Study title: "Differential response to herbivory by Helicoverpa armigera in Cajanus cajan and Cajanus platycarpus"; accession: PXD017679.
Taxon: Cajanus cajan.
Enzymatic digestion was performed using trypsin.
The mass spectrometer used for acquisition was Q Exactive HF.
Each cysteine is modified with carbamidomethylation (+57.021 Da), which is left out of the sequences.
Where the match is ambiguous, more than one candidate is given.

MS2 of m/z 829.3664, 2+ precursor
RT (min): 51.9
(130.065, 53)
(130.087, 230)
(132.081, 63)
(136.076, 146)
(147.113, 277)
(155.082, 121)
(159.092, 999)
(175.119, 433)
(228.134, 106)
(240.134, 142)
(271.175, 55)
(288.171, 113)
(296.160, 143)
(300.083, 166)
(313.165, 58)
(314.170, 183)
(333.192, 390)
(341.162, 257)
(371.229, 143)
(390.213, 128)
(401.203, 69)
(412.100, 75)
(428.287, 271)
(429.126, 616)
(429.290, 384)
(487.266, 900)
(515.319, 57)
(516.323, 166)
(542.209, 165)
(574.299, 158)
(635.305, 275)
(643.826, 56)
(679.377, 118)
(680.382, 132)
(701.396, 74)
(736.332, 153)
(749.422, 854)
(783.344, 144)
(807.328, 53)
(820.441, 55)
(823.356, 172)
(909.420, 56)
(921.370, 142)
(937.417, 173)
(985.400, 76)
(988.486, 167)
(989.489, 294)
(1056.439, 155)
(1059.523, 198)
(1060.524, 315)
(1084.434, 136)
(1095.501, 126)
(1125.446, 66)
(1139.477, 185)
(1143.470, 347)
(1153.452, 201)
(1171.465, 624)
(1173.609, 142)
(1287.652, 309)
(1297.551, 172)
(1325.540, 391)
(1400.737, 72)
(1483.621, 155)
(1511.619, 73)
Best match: ADSDFRDNYSPGWK (confident)
Molecular formula: C73H100N20O25 | Theoretical neutral mass: 1656.7168 Da | Intensity explained: 46% | Backbone bonds with an ion: 9 of 13 | Source protein: proline--tRNA ligase (KK1_010991, A0A151TXF6) | Location: 361-374 | Neutral mass: 1656.718 Da | Residues whose order the peaks leave open: A1-D2, S3-D4, F5-D7
Peak assignments: 130.087 (y1-NH3), 136.076 (imm. Y), 147.113 (y1), 159.092 (imm. W), 333.192 (y2), 341.162 (internal-PGW), 390.213 (y3), 487.266 (y4), 574.299 (y5), 635.305 (y10++), 736.332 (y12++), 807.328 (b7), 921.370 (b8), 1056.439 (a9), 1084.434 (b9), 1143.470 (a10), 1153.452 (b10-H2O), 1171.465 (b10), 1297.551 (a12), 1325.540 (b12), 1483.621 (a13), 1511.619 (b13)
Further peaks fit a co-eluting peptide: EKINLAGHDEYIVR (2+, m/z 828.94): 175.119 (y1), 371.229 (b3), 679.377 (y5), 988.486 (y8), 1059.523 (y9)